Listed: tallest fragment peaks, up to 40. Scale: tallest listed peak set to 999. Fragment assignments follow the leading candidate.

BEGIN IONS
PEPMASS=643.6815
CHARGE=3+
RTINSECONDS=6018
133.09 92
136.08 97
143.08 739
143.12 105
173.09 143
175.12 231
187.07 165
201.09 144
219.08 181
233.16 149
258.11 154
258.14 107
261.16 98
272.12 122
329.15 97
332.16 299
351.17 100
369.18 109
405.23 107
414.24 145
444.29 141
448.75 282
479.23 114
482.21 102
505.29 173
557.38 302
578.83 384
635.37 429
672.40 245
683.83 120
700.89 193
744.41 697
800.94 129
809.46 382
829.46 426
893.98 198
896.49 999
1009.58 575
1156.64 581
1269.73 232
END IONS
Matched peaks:
143.08,b2
173.09,int AE-CO
175.12,y1
187.07,int EG
201.09,int AE
219.08,int SM
233.16,int LF-CO
258.11,int AEG
258.14,int GLS
261.16,int LF
272.12,b3
329.15,b4
332.16,int LSM
405.23,y7²⁺
444.29,y4
448.75,y8²⁺
479.23,int SMLF
505.29,y9²⁺
557.38,y5
578.83,y10²⁺
635.37,y11²⁺
672.40,y6
700.89,y12²⁺
744.41,y13²⁺
800.94,y14²⁺
809.46,y7
829.46,y15²⁺
893.98,y16²⁺
896.49,y8
1009.58,y9
1156.64,y10
1269.73,y11
Best match: AAEGLSMLFISHDLGLVR
How sure: very strong, 99%
Close rivals: n/a
Modifications: none
Calculated monoisotopic mass: 1928.0190 Da
Precursor mass error: +1.9 ppm
Intensity explained: 91%
Backbone bonds with an ion: 14 of 17
Order taken from the database: G15-V17

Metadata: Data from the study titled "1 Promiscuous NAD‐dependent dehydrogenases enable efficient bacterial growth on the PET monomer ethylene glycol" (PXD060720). Taxon: Paracoccus denitrificans SD1. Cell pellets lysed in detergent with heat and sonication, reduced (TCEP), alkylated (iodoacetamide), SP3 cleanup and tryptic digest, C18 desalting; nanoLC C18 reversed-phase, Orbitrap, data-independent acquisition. Sample details: material: cells. Digestion of the proteins employed trypsin. Data were collected with HCD fragmentation on Orbitrap Exploris 480.